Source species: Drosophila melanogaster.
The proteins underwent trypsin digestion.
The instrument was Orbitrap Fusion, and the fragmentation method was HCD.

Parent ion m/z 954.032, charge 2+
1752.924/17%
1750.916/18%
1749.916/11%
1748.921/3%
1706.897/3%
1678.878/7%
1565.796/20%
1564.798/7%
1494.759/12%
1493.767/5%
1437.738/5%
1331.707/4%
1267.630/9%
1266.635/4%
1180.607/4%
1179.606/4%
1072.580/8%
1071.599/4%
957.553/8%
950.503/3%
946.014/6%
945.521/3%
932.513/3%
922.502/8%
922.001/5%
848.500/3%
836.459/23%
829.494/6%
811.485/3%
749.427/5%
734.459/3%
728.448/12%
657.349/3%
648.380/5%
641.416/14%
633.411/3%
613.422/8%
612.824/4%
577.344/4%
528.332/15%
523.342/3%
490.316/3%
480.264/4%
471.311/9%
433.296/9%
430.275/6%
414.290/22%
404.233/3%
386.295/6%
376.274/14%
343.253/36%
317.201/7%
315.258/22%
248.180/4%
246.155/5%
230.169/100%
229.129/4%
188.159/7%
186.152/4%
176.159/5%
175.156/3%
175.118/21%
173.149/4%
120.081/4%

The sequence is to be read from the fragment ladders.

The precursor has m/z 954.032 and charge 2+, which gives a neutral mass of 1906.049 Da.

From the C-terminus, the y series, with water plus one proton (19.018) as its origin:
y1 175.118: +156.100 = R
y2 246.155: +71.037 = A
y4 430.275: +184.120 = a mass that would fit A + L/I
y5 577.344: +147.069 = F
y6 648.380: +71.036 = A
y7 749.427: +101.047 = T
y8 836.459: +87.032 = S
y9 950.503: +114.044 = N
y11 1179.606: +229.103 = a mass that would fit Q + T
y12 1266.635: +87.029 = S
y? 1493.767: +227.132 = a mass that would fit A + R, or L/I + N, or Q + V
y? 1564.798: +71.031 = A
End of the y ladder to MH+: 342.26 = L/I with the terminal +229.16

b ladder, read from the N-terminal end, beginning with a proton (1.007):
b1 343.253: +342.246 = L/I with the terminal +229.16
b2 414.290: +71.037 = A
b3 471.311: +57.021 = G
b4 528.332: +57.021 = G
b5 641.416: +113.084 = L/I
b6 728.448: +87.032 = S
b7 829.494: +101.046 = T
b8 957.553: +128.059 = Q
b9 1071.599: +114.046 = N

Result: [TMT6plex]-LAGGLSTQNSTAF(184.120 Da)AR, incomplete where a mass is shown. I and L are not distinguished.

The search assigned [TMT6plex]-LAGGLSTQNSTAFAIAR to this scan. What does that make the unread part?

184.120 Da is AI, whose residues add up to 184.121.
The peptide's calculated mass is 1906.048 Da.

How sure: 99%
Ions assigned: Imm-F 120.08; y1 175.12; y2-NH3 229.13; cleaved tag 230.17; y2 246.16; a1 315.26; b1 343.25; a2 386.30; b2 414.29; y4 430.28; b3 471.31; b4 528.33; y5 577.34; a5 613.42; b5 641.42; y6 648.38; b6 728.45; y7 749.43; b7-H2O 811.49; b7 829.49; y8 836.46; p-NH3++ 945.52; p-NH3++ 13C 946.01; y9 950.50; b8 957.55; b9 1071.60; y11 1179.61; y11 13C 1180.61; y12 1266.64; y15 1493.77; y16 1564.80